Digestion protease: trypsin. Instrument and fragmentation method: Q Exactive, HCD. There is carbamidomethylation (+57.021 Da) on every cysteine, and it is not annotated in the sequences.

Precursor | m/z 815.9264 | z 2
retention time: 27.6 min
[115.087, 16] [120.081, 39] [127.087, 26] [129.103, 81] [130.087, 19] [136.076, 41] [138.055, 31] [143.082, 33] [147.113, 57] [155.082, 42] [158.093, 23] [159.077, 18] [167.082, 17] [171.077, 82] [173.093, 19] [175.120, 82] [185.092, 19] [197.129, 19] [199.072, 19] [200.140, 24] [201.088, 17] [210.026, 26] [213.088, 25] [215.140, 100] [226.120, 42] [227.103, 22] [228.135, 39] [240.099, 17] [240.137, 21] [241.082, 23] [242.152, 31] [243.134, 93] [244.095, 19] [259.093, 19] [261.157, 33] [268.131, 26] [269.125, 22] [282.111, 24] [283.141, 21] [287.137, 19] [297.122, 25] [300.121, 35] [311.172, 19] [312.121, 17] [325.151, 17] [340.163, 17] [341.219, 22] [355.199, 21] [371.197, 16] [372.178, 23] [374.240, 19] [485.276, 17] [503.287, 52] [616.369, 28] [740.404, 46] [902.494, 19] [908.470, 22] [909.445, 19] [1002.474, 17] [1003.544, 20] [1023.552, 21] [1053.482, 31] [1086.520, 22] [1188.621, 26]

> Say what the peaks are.
129.103 y1-H2O | 130.087 y1-NH3 | 147.113 y1 | 215.140 a2 | 243.134 b2 | 261.157 y2 | 269.125 int(SAQ-H2O) | 287.137 int(SAQ) | 372.178 b3 | 374.240 y3 | 485.276 y4-H2O | 503.287 y4 | 616.369 y5 | 902.494 y8 | 1003.544 y9 | 1188.621 y12

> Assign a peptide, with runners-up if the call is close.
LEEAGGATSAQIELNK - 99%

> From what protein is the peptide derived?
Myosin-2 (Myh2, H0V2N7, Cavia porcellus), residues 1157 to 1172; it is shared, with other genes numbering 1.

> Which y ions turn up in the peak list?
y1, y2, y3, y4, y5, y8, y9 and y12.

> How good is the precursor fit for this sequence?
Expected m/z 815.9178; deviation +10.6 ppm.